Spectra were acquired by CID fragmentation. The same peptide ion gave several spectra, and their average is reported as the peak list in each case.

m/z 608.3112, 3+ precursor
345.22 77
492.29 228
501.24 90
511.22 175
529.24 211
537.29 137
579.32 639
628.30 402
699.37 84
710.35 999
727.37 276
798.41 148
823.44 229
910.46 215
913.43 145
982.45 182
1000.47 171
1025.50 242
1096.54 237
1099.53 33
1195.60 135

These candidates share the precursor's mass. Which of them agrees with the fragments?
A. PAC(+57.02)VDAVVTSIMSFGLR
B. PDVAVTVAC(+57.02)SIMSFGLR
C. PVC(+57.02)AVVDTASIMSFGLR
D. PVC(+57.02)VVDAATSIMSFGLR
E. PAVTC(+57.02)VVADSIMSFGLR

Answer: E
Match counts for b and y ions: 8 for A, 8 for B, 8 for C, 8 for D and 15 for E.

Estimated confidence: firm
Ion assignments:
345.22: y3
492.29: y4
501.24: a5
511.22: b5-H2O
529.24: b5
579.32: y5
628.30: b6
699.37: a7
710.35: y6
727.37: b7
798.41: b8
823.44: y7
910.46: y8
913.43: b9
982.45: b10-H2O
1000.47: b10
1025.50: y9
1096.54: y10
1195.60: y11